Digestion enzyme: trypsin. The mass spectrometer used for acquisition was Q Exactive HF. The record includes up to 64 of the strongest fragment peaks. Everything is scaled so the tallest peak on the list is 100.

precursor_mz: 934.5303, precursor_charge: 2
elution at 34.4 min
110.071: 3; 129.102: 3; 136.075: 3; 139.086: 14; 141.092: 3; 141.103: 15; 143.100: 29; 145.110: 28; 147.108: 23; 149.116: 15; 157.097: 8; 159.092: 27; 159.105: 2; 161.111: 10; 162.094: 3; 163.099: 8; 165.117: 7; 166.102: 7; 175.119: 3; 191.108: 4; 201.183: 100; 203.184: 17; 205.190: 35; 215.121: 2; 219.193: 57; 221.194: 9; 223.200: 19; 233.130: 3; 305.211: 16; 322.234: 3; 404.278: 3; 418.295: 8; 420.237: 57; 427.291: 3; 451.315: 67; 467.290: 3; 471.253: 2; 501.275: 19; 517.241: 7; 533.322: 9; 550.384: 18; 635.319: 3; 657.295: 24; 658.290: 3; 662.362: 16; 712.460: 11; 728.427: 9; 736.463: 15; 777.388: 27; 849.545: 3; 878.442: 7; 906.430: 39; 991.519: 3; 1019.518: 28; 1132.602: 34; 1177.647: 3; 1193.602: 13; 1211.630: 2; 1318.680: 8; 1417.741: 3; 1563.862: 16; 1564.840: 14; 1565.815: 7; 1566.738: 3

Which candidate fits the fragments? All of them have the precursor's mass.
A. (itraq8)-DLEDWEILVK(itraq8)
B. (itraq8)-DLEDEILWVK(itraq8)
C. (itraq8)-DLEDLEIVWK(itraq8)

Answer: B

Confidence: 0.99
Ions assigned: 451.315 (y1); 550.384 (y2); 736.463 (y3); 849.545 (y4); 420.237 (b1); 533.322 (b2); 662.362 (b3); 777.388 (b4); 906.430 (b5); 1019.518 (b6); 1132.602 (b7); 1318.680 (b8); 1417.741 (b9); 878.442 (a5); 991.519 (a6); 159.092 (imm(W)); 305.211 (intact tag)